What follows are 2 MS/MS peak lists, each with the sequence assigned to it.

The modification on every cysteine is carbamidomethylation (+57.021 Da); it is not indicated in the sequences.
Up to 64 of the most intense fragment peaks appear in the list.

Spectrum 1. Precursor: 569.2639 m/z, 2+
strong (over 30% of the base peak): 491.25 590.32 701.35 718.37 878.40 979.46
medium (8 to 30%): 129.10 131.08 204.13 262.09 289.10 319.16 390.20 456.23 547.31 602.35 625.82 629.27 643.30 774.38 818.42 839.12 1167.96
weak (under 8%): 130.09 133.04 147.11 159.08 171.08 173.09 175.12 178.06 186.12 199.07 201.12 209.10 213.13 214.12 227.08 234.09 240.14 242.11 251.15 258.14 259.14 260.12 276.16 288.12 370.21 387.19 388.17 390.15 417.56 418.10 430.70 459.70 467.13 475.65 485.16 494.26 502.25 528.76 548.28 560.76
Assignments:
m/z 878.40: y8
m/z 590.32: y6
m/z 701.35: y7-NH3
m/z 979.46: y9
m/z 491.25: y5
m/z 718.37: y7
m/z 204.13: y2
m/z 390.20: y4
m/z 129.10: y1-H2O
m/z 319.16: y3
m/z 289.10: int CQ
m/z 629.27: b6-H2O
m/z 262.09: int TC
m/z 131.08: a2
m/z 147.11: y1
m/z 159.08: b2
m/z 430.70: y8-H2O++
m/z 388.17: int CQV
m/z 390.15: int TCQ
m/z 260.12: b3
m/z 130.09: y1-NH3
m/z 133.04: immonium C(cam)
m/z 242.11: b3-H2O
m/z 288.12: int TAD
m/z 234.09: int TC-CO
m/z 186.12: y2-H2O
m/z 173.09: int AT
m/z 201.12: int VT
Best candidate: SATCQVTADGK (99%)
Monoisotopic mass: 1136.5132 Da | Intensity explained: 73% | Precursor neutral mass: 1136.513 Da

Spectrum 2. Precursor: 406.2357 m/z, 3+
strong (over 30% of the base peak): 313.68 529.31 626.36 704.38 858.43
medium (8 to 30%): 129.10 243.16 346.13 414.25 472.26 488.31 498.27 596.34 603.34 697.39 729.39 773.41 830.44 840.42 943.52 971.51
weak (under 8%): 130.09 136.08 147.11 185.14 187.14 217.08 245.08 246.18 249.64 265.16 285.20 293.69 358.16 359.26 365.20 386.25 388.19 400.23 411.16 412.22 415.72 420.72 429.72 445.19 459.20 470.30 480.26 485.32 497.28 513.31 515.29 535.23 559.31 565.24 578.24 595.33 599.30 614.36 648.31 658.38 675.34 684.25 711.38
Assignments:
m/z 858.43: b7
m/z 704.38: y6
m/z 603.34: y5
m/z 971.51: b8
m/z 729.39: b6
m/z 414.25: b3
m/z 840.42: b7-H2O
m/z 830.44: a7
m/z 943.52: a8
m/z 488.31: y4
m/z 346.13: int TDE
m/z 129.10: y1-H2O
m/z 246.18: y2
m/z 429.72: b7++
m/z 485.32: a4
m/z 513.31: b4
m/z 147.11: y1
m/z 365.20: b6++
m/z 614.36: b5
m/z 358.16: int DEI
m/z 130.09: y1-NH3
m/z 285.20: b2
m/z 386.25: a3
m/z 245.08: int DE
m/z 359.26: y3
m/z 420.72: b7-H2O++
m/z 711.38: b6-H2O
m/z 217.08: int TD
m/z 400.23: parent-H2O+++
m/z 445.19: int EVTD
m/z 470.30: y4-H2O
Best candidate: RKEVTDEIVK (99%)
Monoisotopic mass: 1215.6823 Da | Intensity explained: 57% | Precursor neutral mass: 1215.685 Da

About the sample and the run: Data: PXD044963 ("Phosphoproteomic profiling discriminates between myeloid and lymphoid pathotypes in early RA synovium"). organism=Homo sapiens. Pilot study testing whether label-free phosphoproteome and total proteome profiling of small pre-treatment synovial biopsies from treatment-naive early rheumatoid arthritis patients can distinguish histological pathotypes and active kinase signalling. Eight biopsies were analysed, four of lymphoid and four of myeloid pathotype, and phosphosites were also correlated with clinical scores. Peptides were generated by digestion with trypsin. Instrument used: Q Exactive.